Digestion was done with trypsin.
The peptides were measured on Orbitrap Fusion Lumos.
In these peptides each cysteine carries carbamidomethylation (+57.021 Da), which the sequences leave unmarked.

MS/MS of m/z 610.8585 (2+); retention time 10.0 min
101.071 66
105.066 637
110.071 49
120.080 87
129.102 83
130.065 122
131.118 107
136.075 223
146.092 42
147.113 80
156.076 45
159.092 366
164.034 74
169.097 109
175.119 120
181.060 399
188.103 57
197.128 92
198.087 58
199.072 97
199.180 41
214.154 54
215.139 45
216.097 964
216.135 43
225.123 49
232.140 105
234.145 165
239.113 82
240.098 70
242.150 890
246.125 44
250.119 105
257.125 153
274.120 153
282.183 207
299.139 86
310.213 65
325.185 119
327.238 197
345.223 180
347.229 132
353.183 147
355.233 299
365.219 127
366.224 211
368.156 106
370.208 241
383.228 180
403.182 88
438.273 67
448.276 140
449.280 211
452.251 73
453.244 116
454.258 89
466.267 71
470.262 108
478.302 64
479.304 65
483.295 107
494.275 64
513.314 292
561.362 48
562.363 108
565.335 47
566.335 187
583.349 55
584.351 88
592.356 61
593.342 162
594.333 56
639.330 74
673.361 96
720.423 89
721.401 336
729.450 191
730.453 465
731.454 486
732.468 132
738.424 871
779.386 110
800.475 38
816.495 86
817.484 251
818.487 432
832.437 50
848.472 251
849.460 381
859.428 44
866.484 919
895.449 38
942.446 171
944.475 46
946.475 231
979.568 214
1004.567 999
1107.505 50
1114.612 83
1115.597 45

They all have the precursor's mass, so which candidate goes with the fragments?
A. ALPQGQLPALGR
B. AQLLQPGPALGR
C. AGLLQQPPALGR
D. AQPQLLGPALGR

C (AGLLQQPPALGR). b and y ions that find a matching peak: 5 for A, 4 for B, 10 for C and 4 for D.

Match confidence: 99%
Explained peaks: 175.119 (y1+), 232.140 (y2+), 345.223 (y3+), 513.314 (y5+), 738.424 (y7+), 866.484 (y8+), 979.568 (y9+), 242.150 (b3+), 355.233 (b4+), 483.295 (b5+), 721.401 (y7-NH3+), 849.460 (y8-NH3+), 466.267 (b5-NH3+), 593.342 (b6-H2O+), 101.071 (a2+), 214.154 (a3+), 327.238 (a4+), 282.183 (PAL internal), 370.208 (LQQ internal)